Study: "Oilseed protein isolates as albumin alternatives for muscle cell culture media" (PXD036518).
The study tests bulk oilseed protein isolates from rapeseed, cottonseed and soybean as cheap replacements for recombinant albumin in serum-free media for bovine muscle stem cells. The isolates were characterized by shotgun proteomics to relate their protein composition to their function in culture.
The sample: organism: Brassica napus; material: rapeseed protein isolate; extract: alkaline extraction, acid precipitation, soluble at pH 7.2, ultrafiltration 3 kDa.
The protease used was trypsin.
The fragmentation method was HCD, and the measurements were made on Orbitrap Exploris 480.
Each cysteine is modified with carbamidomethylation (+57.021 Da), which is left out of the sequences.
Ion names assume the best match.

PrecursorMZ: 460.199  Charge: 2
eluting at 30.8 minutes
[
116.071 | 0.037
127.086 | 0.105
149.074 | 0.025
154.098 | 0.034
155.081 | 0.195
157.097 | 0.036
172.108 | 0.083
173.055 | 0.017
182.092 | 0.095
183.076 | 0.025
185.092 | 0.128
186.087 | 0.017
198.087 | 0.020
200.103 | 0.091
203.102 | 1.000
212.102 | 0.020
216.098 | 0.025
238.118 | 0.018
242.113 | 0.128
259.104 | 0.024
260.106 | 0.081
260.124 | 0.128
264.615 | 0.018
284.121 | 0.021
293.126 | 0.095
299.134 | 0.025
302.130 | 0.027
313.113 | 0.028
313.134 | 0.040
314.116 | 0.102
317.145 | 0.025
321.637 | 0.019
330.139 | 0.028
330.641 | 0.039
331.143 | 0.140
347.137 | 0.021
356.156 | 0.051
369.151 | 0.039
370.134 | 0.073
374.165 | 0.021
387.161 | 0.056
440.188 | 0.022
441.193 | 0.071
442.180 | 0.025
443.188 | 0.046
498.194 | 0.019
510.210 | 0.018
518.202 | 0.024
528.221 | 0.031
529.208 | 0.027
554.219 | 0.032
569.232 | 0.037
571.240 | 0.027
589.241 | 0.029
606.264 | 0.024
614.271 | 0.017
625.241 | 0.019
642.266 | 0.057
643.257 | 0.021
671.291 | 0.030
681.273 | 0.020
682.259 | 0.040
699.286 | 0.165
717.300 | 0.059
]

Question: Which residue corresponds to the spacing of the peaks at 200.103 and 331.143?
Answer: The interval measures 131.040 and matches methionine (M), residue mass 131.040.

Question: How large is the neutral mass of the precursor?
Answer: Using (m/z − 1.00728) × 2, the mass is 918.383 Da.

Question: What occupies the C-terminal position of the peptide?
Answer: Serine [S].

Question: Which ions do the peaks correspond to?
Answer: 203.10 -> y2, 155.08 -> GP internal, 699.29 -> b8-H2O, 331.14 -> b3, 242.11 -> y3-H2O, 185.09 -> y2-H2O, 260.12 -> y3, 127.09 -> GP-CO internal, 314.12 -> b3-NH3, 182.09 -> b2-H2O, 200.10 -> b2, 172.11 -> a2, 260.11 -> MQ internal, 441.19 -> b4-H2O, 717.30 -> b8, 642.27 -> b7-H2O, 356.16 -> y5-H2O, 443.19 -> y6-H2O, 313.13 -> b3-H2O, 528.22 -> b5-H2O, 330.14 -> QSGG internal, 529.21 -> b5-NH3, 571.24 -> y7-H2O, 299.13 -> y4-H2O, 216.10 -> QS internal, 317.15 -> y4, 183.08 -> b2-NH3, 259.10 -> SGGG internal, 347.14 -> MQS internal, 374.17 -> y5, 198.09 -> QS-H2O internal, 212.10 -> GGP internal

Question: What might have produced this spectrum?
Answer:
  QAMQSGGGPS - 99%

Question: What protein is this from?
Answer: Napin-1 (P01091, Brassica napus), residues 23 to 32; number of other genes with the same peptide: 2.

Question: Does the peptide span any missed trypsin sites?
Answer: Missed cleavages: none.

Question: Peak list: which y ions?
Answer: y2, y3, y4 and y5.

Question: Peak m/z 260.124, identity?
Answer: m/z 260.124 is identified as y3, representing the last 3 residues (GPS), charge 1+.